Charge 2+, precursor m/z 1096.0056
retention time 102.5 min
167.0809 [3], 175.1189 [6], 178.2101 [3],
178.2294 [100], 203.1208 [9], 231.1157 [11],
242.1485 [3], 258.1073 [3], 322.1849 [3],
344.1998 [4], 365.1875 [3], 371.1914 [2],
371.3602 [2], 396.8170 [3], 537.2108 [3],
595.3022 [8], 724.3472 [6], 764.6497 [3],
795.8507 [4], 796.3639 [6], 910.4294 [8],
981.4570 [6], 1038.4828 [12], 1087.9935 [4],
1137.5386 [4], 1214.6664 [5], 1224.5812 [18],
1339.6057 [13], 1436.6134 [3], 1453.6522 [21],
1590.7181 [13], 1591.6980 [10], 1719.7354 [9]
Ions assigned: [(175.1189, "y1"), (203.1208, "a2"), (231.1157, "b2"), (242.1485, "LQ internal"), (258.1073, "QE internal"), (322.1849, "y2"), (344.1998, "b3"), (371.1914, "LQE internal"), (595.3022, "y4"), (724.3472, "y5"), (795.8507, "y12++"), (910.4294, "y6"), (1038.4828, "y7"), (1137.5386, "y8"), (1224.5812, "y9"), (1339.6057, "y10"), (1436.6134, "y11-NH3"), (1453.6522, "y11"), (1590.7181, "y12"), (1719.7354, "y13")]
Shortlist:
1. MVLQEHNDSVQWEC[+57.0215]LFR (confidence 99%)
Formula: C95H143N27O29S2 | Theoretical neutral mass: 2189.9986 Da | Error: -0.9 ppm | Matched intensity: 52% | Backbone bonds with an ion: 14 of 16 | Observed mass: 2189.997 Da

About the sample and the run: The sample was sourced from Arabidopsis thaliana. Experimental condition: strain: Col-0; method: IP-MS, 140 min gradient, Orbitrap. Proteins were digested with trypsin. Fragmented using HCD.